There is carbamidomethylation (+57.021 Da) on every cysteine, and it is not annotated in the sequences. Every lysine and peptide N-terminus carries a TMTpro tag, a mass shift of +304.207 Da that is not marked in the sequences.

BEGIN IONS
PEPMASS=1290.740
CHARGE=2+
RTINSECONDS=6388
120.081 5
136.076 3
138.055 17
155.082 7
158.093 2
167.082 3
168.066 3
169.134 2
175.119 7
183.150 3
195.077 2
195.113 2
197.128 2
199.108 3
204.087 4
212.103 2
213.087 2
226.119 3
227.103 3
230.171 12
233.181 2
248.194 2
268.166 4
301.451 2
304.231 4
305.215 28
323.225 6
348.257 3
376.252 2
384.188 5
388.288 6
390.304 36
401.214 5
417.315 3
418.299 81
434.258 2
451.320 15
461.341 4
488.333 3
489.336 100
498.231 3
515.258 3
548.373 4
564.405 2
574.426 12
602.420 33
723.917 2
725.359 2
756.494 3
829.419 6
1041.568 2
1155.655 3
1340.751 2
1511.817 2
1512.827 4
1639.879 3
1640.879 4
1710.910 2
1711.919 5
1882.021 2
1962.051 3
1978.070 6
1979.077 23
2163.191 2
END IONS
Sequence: IAIPGLAGAGN[+0.9840]SVLLVSNLNPER
Confidence in the match: low, 50%
Other contenders: another sequence or form [low, 50%]
Fragment matches:
155.082  internal PG
158.093  y1-NH3
175.119  y1
199.108  internal PE-CO
212.103  internal NP
227.103  internal PE
268.166  internal IPG
305.215  cleaved tag
384.188  y3-NH3
390.304  a1
401.214  y3
418.299  b1
461.341  a2
489.336  b2
498.231  y4-NH3
515.258  y4
574.426  a3
602.420  b3
725.359  y6-NH3
756.494  b5
829.419  y7
1041.568  y9
1340.751  y12
1640.879  y16
1711.919  y17
1882.021  y19
1962.051  y20-NH3
1979.077  y20
2163.191  y22

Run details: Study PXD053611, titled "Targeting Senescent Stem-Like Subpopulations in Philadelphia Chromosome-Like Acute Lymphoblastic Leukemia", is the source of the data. Species of origin: Mus musculus. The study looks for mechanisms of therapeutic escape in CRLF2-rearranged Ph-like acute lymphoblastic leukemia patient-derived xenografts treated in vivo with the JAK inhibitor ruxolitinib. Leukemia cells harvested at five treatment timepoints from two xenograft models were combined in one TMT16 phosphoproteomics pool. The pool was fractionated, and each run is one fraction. Recorded for this sample: run type: fraction series; material: leukemia cells from xenograft; health: CRLF2-rearranged Ph-like B-cell acute lymphoblastic leukemia; treatment: ruxolitinib in vivo; extract: TiO2 phosphopeptide enrichment; mixed channels: ruxolitinib 0, 3, 7, 28, 56 days in two xenograft models; fraction: 18. Proteolysis: trypsin. Peptides were fragmented with HCD and the spectra were recorded on Q Exactive HF.